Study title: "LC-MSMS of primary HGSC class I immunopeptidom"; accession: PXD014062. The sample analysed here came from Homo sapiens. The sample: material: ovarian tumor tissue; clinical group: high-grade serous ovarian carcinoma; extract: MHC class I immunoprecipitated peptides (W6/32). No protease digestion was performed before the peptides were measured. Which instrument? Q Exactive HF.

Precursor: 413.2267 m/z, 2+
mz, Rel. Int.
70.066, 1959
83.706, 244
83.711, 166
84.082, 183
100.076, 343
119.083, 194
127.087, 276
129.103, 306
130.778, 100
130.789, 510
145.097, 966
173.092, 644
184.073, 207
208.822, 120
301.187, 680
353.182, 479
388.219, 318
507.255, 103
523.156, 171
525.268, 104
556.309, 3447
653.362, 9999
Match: ATVAVNPGP 60% or EPLAGGKPG 5%
More than one peptide fits the precursor and some of the fragments.
Precursor neutral mass: 824.439 Da
Peak identities for the leading candidate: {"immonium P": 70.066, "a2": 145.097, "b2": 173.092, "b6": 556.309, "b7": 653.362}